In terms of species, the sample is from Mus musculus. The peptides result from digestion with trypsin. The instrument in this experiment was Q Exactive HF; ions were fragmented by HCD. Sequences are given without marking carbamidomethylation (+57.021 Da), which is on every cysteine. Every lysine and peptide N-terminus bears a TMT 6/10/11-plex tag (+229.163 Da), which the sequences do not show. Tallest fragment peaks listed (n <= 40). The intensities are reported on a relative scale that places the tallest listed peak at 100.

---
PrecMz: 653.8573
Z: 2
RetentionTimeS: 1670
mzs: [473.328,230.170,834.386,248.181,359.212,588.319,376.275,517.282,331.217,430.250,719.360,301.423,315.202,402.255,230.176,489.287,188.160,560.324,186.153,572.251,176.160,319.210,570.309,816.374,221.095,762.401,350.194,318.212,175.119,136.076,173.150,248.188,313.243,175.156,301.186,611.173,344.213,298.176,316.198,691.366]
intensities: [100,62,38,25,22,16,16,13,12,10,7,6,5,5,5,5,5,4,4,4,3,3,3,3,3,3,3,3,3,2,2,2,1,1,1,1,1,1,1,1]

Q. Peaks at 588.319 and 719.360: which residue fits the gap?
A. The spacing of 131.041 matches methionine (M), whose residue mass is 131.040.

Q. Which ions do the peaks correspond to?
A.
230.170,cleaved tag
331.217,a1
359.212,b1
376.275,y1
402.255,a2
430.250,b2
473.328,y2
489.287,a3
517.282,b3
560.324,a4
570.309,b4-H2O
588.319,b4
691.366,a5
719.360,b5
816.374,b6-H2O
834.386,b6

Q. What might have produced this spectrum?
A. EASAMDPK
Match confidence: 0.99

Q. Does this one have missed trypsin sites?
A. It has none.

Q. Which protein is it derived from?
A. Ribosomal protein S6 kinase delta-1 (Rps6kc1, Q8BLK9), residues 698 to 705.

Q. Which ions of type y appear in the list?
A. y1 and y2.